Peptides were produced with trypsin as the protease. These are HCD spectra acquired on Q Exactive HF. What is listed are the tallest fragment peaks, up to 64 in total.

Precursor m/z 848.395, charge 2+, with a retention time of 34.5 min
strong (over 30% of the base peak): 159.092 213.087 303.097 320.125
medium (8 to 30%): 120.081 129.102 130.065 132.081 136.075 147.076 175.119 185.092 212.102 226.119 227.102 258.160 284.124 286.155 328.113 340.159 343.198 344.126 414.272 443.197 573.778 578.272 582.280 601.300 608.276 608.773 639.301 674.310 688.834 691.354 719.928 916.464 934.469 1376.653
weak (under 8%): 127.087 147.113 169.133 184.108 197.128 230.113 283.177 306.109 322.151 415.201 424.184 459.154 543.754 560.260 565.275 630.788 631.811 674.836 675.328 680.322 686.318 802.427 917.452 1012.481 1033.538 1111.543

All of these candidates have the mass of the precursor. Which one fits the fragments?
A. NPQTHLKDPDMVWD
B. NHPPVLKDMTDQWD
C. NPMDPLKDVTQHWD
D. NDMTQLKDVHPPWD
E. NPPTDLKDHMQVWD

Answer: A
Matching the b and y ions to the spectrum gives 10 for A, 4 for B, 5 for C, 3 for D and 5 for E.

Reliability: firm
Peak assignments: 159.092 imm W, 320.125 y2, 344.126 internal PDM, 691.354 b6, 934.469 b8, 328.113 internal DPD, 639.301 b11^2+, 443.197 internal PDMV, 212.102 b2, 340.159 b3, 1376.653 b12, 573.778 b10^2+, 688.834 b12^2+, 578.272 b5, 916.464 b8-H2O, 630.788 b11-NH3^2+, 184.108 a2, 322.151 b3-H2O, 565.275 b10-NH3^2+, 560.260 b5-H2O, 680.322 b12-NH3^2+, 459.154 internal DPDM, 917.452 b8-NH3, 424.184 b4-NH3, 802.427 b7-NH3